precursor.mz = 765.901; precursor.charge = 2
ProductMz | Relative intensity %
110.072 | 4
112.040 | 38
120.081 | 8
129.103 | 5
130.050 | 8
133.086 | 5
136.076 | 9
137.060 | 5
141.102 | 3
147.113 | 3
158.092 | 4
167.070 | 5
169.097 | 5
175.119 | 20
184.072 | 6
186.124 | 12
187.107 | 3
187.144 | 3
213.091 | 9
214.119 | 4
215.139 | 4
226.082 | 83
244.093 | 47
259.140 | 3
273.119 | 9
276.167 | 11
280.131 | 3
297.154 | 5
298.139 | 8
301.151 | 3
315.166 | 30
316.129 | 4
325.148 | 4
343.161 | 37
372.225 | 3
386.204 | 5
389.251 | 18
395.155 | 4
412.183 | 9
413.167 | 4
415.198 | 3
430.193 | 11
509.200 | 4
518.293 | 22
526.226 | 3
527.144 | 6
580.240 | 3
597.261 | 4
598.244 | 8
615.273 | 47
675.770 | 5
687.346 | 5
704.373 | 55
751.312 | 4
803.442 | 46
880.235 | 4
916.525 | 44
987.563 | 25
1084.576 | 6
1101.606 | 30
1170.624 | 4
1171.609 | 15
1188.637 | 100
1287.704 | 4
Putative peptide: [Acetyl]-SNVSNALVWELTR
Confidence in the match: 0.99
Also possible: n/a
Mods: acetylation on the N-terminus
Bond coverage: 12 of 12
Stretches of unproven order: none
Assigned peaks: 130.050 -> b1 | 158.092 -> y1-NH3 | 169.097 -> internal VS-H2O | 175.119 -> y1 | 186.124 -> internal NV-CO | 187.107 -> internal VS | 187.144 -> internal LT-CO | 214.119 -> internal NV | 215.139 -> internal LT | 226.082 -> b2-H2O | 244.093 -> b2 | 259.140 -> y2-NH3 | 273.119 -> internal SNA | 276.167 -> y2 | 301.151 -> internal NVS | 315.166 -> a3 | 316.129 -> internal WE | 325.148 -> b3-H2O | 343.161 -> b3 | 372.225 -> y3-NH3 | 386.204 -> internal SNAL | 389.251 -> y3 | 412.183 -> b4-H2O | 413.167 -> b4-NH3 | 415.198 -> internal VWE | 430.193 -> b4 | 518.293 -> y4 | 526.226 -> b5-H2O | 597.261 -> b6-H2O | 598.244 -> b6-NH3 | 615.273 -> b6 | 687.346 -> y5-NH3 | 704.373 -> y5 | 803.442 -> y6 | 916.525 -> y7 | 987.563 -> y8 | 1084.576 -> y9-NH3 | 1101.606 -> y9 | 1170.624 -> y10-H2O | 1171.609 -> y10-NH3 | 1188.637 -> y10 | 1287.704 -> y11

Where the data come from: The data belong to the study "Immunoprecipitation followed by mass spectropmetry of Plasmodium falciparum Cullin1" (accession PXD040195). Sample source (organism): Plasmodium falciparum 3D7. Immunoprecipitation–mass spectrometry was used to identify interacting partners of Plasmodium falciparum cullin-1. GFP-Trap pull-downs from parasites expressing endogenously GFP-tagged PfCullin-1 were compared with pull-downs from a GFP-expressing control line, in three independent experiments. Conditions of this sample: material: parasite lysate (asexual erythrocytic stages); genotype: GFP-expressing control; treatment: GFP-Trap immunoprecipitation; time: asynchronous culture; medium: RPMI 1640-albumax with human erythrocytes; extract: GFP-Trap eluate, in-gel tryptic digest. The sample was digested using trypsin. How were the spectra acquired? On Q Exactive HF, using HCD.